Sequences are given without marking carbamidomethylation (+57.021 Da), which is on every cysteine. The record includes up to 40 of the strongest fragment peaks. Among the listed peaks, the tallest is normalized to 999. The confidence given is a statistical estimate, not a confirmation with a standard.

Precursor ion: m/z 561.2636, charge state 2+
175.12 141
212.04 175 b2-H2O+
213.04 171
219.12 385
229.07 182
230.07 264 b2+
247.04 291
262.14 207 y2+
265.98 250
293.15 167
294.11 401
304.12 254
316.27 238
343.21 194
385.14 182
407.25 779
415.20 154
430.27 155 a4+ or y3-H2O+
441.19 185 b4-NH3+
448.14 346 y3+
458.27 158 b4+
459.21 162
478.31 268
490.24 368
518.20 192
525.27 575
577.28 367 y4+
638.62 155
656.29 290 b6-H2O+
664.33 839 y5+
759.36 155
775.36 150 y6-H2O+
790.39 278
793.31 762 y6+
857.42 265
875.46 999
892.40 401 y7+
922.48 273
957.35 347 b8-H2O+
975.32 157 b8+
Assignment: QTVESEWDK - near certain
Modified residues: none
Error: +8.0 ppm
Intensity explained: 39%
Cleavages seen: 7 of 8
Residues whose order the peaks leave open: Q1-T2

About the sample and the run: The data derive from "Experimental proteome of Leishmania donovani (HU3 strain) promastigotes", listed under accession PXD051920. The sample was obtained from Leishmania donovani. Sample conditions: strain: HU3; material: promastigote cells; time: mid-logarithmic growth phase; medium: RPMI with 10% fetal bovine serum and hemin. Protein cleavage by trypsin. For these measurements the instrument was LTQ Orbitrap Velos. Fragment tolerance: 0.5 m/z.